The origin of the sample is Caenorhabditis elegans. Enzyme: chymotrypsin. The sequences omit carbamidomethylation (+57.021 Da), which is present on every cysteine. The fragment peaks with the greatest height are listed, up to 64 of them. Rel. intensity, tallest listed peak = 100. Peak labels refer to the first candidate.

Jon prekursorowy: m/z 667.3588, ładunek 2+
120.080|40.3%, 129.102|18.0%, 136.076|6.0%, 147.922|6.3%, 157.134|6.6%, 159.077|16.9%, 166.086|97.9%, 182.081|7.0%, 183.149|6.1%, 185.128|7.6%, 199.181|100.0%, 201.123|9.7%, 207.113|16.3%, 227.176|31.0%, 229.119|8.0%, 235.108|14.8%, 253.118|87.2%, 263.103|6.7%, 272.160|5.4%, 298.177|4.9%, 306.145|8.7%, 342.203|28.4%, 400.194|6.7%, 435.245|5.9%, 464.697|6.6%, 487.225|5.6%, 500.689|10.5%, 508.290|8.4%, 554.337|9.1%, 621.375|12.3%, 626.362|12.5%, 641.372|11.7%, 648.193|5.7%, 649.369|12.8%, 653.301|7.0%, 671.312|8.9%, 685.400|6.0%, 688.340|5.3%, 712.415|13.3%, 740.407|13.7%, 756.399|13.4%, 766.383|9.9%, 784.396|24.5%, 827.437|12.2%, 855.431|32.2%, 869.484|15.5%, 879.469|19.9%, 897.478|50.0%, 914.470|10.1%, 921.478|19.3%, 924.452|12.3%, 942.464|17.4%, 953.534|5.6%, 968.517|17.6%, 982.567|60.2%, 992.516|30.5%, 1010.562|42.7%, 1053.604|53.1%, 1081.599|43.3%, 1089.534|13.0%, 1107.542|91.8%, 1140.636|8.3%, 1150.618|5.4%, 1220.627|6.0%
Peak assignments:
mz,ion
166.086,y1
253.118,y2
921.478,y9
992.516,y10
1107.542,y11
1220.627,y12
227.176,b2
342.203,b3
626.362,b6
897.478,b9
1010.562,b10
1081.599,b11
235.108,y2-H2O
306.145,y3-H2O
1089.534,y11-H2O
879.469,b9-H2O
1150.618,b12-H2O
199.181,a2
869.484,a9
982.567,a10
1053.604,a11
157.134,int(LA-CO)
159.077,int(AS)
185.128,int(LA)
201.123,int(SL)
229.119,int(LD)
272.160,int(SLA)
298.177,int(PSL)
400.194,int(DAGR)
120.080,imm(F)
Best candidate: LLDAGRSPSLASF (confident)
Modifications: none
Calculated mass: 1332.7038 Da
Error: -0.5 ppm
Bonds covered: 9 of 12
Species: Caenorhabditis elegans
Observed mass: 1332.703 Da
Order not shown by the fragments: G5-R6, S7-S9